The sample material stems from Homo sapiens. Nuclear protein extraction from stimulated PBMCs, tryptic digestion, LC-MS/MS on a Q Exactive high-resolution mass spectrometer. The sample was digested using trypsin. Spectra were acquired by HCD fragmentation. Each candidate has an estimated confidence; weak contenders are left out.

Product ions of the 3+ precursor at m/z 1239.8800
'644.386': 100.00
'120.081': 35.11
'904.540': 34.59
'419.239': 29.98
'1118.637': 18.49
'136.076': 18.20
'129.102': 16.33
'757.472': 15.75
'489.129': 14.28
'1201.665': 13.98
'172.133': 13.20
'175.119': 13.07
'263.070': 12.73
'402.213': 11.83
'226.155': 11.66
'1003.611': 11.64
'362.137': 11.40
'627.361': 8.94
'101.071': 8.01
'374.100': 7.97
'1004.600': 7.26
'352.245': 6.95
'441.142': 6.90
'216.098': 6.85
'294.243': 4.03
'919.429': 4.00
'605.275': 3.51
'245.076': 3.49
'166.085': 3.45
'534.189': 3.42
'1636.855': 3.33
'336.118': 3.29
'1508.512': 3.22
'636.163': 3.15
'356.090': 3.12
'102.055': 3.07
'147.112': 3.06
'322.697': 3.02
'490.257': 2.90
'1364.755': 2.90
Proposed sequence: C(cam)TEDM(ox)TEDELREFFSQYGDVMDVFIPKPFR (prob. 0.40); or C(cam)TEDMTEDELREFFSQYGDVM(ox)DVFIPKPFR (prob. 0.15)
Same sequence; the site is what is uncertain.
Measured neutral mass: 3716.618 Da
Peak labels, assuming the first: 175.119 -> y1, 419.239 -> y3, 644.386 -> y5, 322.697 -> y5 2+, 757.472 -> y6, 904.540 -> y7, 1003.611 -> y8, 1118.637 -> y9, 402.213 -> y3-NH3, 627.361 -> y5-NH3, 216.098 -> internal SQ, 226.155 -> internal PK, 245.076 -> internal ED, 263.070 -> internal DM(ox), 336.118 -> internal YGD, 101.071 -> Q immonium, 102.055 -> E immonium, 120.081 -> F immonium, 136.076 -> Y immonium